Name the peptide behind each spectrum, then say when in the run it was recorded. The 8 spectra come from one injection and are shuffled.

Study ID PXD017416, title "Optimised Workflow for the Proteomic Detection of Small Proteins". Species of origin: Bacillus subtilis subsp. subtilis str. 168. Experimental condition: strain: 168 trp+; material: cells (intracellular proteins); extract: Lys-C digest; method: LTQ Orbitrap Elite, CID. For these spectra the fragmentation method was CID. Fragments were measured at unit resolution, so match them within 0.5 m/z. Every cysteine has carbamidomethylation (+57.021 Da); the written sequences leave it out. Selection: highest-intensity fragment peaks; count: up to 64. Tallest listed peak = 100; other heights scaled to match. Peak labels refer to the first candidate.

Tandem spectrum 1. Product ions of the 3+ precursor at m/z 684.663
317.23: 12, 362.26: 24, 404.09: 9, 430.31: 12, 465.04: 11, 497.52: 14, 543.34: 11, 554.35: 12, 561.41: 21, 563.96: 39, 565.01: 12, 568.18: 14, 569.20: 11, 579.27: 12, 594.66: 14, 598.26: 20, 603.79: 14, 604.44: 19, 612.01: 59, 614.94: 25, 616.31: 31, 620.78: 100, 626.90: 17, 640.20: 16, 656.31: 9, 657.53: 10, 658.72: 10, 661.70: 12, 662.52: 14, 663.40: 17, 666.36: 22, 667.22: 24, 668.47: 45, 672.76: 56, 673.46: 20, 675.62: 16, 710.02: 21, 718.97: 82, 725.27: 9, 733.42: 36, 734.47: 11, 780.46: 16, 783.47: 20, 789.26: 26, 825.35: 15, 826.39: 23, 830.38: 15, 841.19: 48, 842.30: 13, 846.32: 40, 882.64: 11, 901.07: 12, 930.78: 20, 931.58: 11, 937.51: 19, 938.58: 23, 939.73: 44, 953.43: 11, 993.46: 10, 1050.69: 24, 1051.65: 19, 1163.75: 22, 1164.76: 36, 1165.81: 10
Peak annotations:
mz,ion
362.26,y3+ +SQK
604.44,y5+ +EI
733.42,y6+ +E
993.46,y8+ +M[Oxidation]I
497.52,y8++
561.41,y9++ +Q
612.01,y10++ +T
668.47,y11++ +L
718.97,y12++ +T
783.47,y13++ +E
939.73,y16++ +PNT
616.31,b6+
830.38,b8+ +TL
603.79,b11++ +TQM[Oxidation]
953.43,b17++
598.26,b6-H2O+
846.32,y7+ or b15++
734.47,y6+ iso1
Assignment: SSPNTETLTQM[Oxidation]IEEISQK
Certainty: 99%
Alternatives: none found
Retention time: 42.7 min

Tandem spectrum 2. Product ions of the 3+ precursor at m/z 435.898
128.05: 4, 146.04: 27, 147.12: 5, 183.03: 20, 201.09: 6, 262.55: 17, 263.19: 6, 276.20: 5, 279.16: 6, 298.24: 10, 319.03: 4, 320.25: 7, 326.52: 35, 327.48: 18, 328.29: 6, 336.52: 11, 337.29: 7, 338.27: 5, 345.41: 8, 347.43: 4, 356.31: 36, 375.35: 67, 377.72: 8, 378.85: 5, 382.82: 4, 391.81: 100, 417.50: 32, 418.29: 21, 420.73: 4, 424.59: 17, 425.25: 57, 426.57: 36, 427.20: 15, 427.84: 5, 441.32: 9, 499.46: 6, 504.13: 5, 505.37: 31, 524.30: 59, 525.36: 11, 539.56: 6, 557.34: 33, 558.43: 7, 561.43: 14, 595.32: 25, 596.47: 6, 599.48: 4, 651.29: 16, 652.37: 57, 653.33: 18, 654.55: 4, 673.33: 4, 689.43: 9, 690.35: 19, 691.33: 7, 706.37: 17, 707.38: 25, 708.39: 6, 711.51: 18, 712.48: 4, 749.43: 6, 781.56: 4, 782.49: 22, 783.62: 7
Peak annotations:
mz,ion
425.25,y3+ +YDK
524.30,y4+ +V
595.32,y5+ +A
298.24,y5++
652.37,y6+ +G
326.52,y6++
749.43,y7+ +P
375.35,y7++
561.43,y10++ +RTD
557.34,b5+
279.16,b5++
711.51,b7+ +PG
356.31,b7++
782.49,b8+ +A
391.81,b8++
441.32,b9++ +V
525.36,y4+ iso1
558.43,b5+ iso1
596.47,y5+ iso1
653.33,y6+ iso1
712.48,b7+ iso1
783.62,b8+ iso1
Assignment: ALRTDPGAVYDK
Certainty: 99%
Alternatives: none found
Retention time: 18.8 min

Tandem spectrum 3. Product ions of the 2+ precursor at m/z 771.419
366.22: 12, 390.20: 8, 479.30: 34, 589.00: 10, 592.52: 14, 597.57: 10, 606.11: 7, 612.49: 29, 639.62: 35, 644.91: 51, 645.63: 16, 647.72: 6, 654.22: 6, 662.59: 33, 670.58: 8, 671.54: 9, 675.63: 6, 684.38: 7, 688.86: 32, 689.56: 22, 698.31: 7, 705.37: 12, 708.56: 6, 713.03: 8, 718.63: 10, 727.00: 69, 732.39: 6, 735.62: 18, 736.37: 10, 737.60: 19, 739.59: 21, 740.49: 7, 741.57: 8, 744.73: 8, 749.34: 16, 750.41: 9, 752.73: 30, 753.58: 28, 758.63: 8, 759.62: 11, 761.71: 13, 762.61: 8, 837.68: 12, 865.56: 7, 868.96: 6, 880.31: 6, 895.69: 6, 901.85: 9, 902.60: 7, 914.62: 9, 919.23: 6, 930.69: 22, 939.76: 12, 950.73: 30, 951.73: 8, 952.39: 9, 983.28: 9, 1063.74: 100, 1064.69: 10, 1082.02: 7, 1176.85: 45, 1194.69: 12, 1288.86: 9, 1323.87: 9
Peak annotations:
mz,ion
366.22,y3+ +M[Oxidation]EA
479.30,y4+ +L
592.52,y5+ +I
705.37,y6+ +L
930.69,y8+ +PQ
612.49,b5+
837.68,b7+ +PQ
950.73,b8+ +L
1063.74,b9+ +I
1176.85,b10+ +L
589.00,b10++
1323.87,b11+ +M[Oxidation]
662.59,b11++
727.00,b12++ +E
951.73,b8+ iso1
1064.69,b9+ iso1
Assignment: RLLNDPQLILM[Oxidation]EA
Certainty: 99%
Alternatives: none found
Retention time: 44.7 min

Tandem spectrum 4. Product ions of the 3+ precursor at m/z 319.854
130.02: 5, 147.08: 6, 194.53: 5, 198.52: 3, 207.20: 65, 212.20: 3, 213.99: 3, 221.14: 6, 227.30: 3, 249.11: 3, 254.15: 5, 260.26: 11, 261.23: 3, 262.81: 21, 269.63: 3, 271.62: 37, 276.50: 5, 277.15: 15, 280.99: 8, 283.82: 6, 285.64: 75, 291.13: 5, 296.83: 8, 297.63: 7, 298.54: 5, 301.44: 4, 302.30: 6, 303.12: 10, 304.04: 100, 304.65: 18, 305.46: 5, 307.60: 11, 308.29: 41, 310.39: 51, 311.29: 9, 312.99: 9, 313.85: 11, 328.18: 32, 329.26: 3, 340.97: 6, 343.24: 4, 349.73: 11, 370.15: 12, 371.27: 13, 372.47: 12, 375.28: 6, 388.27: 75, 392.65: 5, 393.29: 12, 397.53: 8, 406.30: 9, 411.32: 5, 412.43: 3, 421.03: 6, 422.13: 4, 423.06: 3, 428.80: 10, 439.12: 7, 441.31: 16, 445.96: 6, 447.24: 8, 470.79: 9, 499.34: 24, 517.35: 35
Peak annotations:
mz,ion
147.08,y1+ +K
260.26,y2+ +L
388.27,y3+ +Q
517.35,y4+ +E
328.18,b3+ +GRN
441.31,b4+ +L
285.64,b5++ +E
349.73,b6++ +Q
406.30,b7++ +L
371.27,y3-NH3+
499.34,y4-H2O+
313.85,parent-H2O+++
Assignment: GRNLEQLK
Certainty: 99%
Alternatives: none found
Retention time: 11.0 min

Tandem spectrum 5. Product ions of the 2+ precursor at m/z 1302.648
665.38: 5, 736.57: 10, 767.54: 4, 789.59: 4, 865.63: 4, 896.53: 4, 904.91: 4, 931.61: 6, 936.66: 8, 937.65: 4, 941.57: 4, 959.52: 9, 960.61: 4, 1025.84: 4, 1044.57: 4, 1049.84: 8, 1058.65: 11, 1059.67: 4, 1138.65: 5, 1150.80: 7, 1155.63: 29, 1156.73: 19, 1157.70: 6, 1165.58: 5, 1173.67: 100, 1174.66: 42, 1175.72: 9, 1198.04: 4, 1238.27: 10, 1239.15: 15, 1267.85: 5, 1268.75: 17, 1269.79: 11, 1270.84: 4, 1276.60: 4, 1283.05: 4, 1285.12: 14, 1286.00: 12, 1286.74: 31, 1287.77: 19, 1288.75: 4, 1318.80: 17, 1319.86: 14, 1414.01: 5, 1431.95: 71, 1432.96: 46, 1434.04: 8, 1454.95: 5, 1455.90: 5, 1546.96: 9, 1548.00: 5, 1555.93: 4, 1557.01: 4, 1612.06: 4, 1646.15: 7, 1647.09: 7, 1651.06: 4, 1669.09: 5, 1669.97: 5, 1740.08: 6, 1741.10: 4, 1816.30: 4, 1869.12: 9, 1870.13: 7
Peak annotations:
mz,ion
665.38,y5+
736.57,y6+ +A
865.63,y7+ +E
936.66,y8+ +A
1049.84,y9+ +L
1150.80,y10+ +T
1318.80,y12+ +PA
1431.95,y13+ +L
1546.96,y14+ +D
1646.15,y15+ +V
1238.27,y22++
789.59,b6+
959.52,b8+ +GI
1058.65,b9+ +V
1173.67,b10+ +D
1286.74,b11+ +L
1454.95,b13+ +PA
1555.93,b14+ +T
1669.09,b15+ +L
1740.08,b16+ +A
1869.12,b17+ +E
1414.01,y13-H2O+
941.57,b8-H2O+
1155.63,b10-H2O+
1268.75,b11-H2O+
1651.06,b15-H2O+
931.61,a8+
937.65,y8+ iso1
960.61,b8+ iso1
1059.67,b9+ iso1
1174.66,b10+ iso1
1269.79,b11-H2O+ iso1
1287.77,b11+ iso1
1319.86,y12+ iso1
1432.96,y13+ iso1
1455.90,b13+ iso1
1548.00,y14+ iso1
1557.01,b14+ iso1
1647.09,y15+ iso1
1669.97,b15+ iso1
1870.13,b17+ iso1
Assignment: EERMENGIVDLPATLAEALEEFK
Certainty: 99%
Alternatives: none found
Retention time: 70.7 min

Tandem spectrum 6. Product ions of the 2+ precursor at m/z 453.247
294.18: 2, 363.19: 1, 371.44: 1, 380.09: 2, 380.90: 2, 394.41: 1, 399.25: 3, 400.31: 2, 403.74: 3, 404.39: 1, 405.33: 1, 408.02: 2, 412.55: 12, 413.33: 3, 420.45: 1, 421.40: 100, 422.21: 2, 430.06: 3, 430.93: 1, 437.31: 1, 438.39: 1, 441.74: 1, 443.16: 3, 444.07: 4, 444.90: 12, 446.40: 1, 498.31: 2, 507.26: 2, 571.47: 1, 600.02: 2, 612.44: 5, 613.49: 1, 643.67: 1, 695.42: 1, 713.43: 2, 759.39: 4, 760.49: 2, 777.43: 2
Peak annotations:
mz,ion
399.25,b3+ +RLE
612.44,b5+ +VN
759.39,b6+ +M[Oxidation]
613.49,b5+ iso1
760.49,b6+ iso1
Assignment: RLEVNM[Oxidation]K
Certainty: 95%
Alternatives: none found
Retention time: 9.3 min

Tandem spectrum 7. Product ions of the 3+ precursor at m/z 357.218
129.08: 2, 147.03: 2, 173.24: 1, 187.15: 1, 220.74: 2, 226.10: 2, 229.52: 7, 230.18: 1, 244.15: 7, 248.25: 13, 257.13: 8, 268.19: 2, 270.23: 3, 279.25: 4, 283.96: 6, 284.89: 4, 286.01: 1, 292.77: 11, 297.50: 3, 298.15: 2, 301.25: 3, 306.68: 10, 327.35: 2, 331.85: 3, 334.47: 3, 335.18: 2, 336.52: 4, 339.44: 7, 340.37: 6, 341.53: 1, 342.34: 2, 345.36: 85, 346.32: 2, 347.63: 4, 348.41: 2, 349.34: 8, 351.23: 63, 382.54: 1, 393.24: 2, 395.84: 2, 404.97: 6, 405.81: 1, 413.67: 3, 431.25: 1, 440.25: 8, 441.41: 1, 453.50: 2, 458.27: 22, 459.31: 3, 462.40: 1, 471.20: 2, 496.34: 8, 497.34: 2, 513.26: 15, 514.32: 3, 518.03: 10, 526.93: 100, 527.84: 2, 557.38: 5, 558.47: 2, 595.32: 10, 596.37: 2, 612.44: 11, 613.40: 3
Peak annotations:
mz,ion
147.03,y1+ +K
244.15,y2+ +P
345.36,y3+ +T
458.27,y4+ +L
557.38,y5+ +V
279.25,y5++
393.24,y7++ +LD
513.26,b4+
612.44,b5+ +V
306.68,b5++
440.25,y4-H2O+
248.25,b4-H2O++
595.32,b5-NH3+
351.23,parent-H2O+++
441.41,y4-H2O+ iso1
459.31,y4+ iso1
514.32,b4+ iso1
558.47,y5+ iso1
596.37,b5-NH3+ iso1
613.40,b5+ iso1
Assignment: QRLDVLTPK
Certainty: 99%
Alternatives: none found
Retention time: 21.1 min

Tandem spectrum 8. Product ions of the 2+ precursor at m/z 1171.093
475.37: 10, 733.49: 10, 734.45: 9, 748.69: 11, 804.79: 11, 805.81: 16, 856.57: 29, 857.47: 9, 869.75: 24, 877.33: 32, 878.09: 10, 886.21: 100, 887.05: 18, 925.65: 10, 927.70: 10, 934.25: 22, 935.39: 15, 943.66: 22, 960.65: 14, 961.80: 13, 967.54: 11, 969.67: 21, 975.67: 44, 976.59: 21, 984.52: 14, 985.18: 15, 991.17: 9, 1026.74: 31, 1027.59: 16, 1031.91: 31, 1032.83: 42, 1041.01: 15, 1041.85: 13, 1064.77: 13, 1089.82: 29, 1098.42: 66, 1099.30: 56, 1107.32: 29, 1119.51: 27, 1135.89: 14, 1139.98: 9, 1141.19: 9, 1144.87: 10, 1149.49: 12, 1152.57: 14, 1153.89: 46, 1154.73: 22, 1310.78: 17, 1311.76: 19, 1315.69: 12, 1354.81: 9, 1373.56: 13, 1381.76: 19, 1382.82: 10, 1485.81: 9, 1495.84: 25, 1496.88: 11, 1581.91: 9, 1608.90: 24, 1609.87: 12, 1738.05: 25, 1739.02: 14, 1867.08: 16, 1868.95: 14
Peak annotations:
mz,ion
475.37,y4+
733.49,y6+ +EE
960.65,y8+ +NI
1031.91,y9+ +A
1315.69,y11+ +HF
1485.81,y13+ +IG
886.21,y15++ +ER
1064.77,y18++ +ELD
856.57,b7+
969.67,b8+ +I
1026.74,b9+ +G
1310.78,b11+ +HF
1381.76,b12+ +A
1495.84,b13+ +N
748.69,b13++
1608.90,b14+ +I
1738.05,b15+ +E
869.75,b15++
1867.08,b16+ +E
934.25,b16++
1098.42,b19++ +TLN
1354.81,y12-H2O+
877.33,y15-H2O++
943.66,y8-NH3+ or y16++
857.47,b7+ iso1
1027.59,b9+ iso1
1382.82,b12+ iso1
1496.88,b13+ iso1
1609.87,b14+ iso1
1739.02,b15+ iso1
Assignment: VNELDERIGHFANIEETLNK
Certainty: 99%
Alternatives: none found
Retention time: 40.8 min